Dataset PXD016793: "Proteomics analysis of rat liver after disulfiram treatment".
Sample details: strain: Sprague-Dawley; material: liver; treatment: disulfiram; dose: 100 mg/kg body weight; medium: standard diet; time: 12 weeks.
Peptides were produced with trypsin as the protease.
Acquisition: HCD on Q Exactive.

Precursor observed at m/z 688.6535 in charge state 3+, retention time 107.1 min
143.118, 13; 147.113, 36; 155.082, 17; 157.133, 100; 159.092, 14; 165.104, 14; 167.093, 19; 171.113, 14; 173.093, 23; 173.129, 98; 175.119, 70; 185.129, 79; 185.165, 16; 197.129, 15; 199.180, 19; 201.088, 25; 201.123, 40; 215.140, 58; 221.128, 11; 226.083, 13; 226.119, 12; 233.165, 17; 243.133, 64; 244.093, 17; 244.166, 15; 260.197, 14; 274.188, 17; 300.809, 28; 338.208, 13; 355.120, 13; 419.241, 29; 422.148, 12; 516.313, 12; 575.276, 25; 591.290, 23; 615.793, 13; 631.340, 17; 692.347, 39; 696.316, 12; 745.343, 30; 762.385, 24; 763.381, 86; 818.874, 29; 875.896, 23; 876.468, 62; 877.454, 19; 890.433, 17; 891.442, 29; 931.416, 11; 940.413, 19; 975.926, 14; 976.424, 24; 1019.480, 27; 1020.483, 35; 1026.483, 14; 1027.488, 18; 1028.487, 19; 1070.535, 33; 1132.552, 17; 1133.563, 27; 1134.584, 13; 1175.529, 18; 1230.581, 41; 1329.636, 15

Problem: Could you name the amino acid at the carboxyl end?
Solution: Arginine, i.e. R.

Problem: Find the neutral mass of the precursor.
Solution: The m/z less the proton mass (1.00728), all multiplied by 3, is 2062.939 Da.

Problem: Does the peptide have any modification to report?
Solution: Yes. To be listed: carbamidomethylation on C6, carbamidomethylation on C8 and carbamidomethylation on H9.

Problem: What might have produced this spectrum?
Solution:
1. LAENFC[Carbamidomethyl]VC[Carbamidomethyl]H[Carbamidomethyl]LATGDMLR (prob. 90%)

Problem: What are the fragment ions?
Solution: a_2+ = 157.133, y_7+ = 763.381, b_2+ = 185.129, y_1+ = 175.119, y_8+ = 876.468, y_10+ = 1230.581, y_6+ = 692.347, y_9+ = 1070.535, y_12++ = 745.343, y_3+ = 419.241, y_13++ = 818.874, AE internal = 201.088, b_5+ = 575.276, y_16++ iso1 = 976.424, AT internal = 173.093, y_5+ = 591.290, y_14++ = 875.896, y_15++ = 940.413, AT-H2O internal = 155.082, EN internal = 244.093, y_11+ = 1329.636, y_16++ = 975.926, y_10++ = 615.793, EN-H2O internal = 226.083, C[Carbamidomethyl]H[Carbamidomethyl] internal = 355.120, NFC[Carbamidomethyl] internal = 422.148, y_15-H2O++ = 931.416

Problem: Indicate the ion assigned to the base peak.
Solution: The ion a_2+ gives the peak at m/z 157.133; it corresponds to the first 2 residues (LA), charge 1+, minus CO.

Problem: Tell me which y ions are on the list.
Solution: y1, y3, y5, y6, y7, y8, y9, y10, y11, y12, y13, y14, y15 and y16.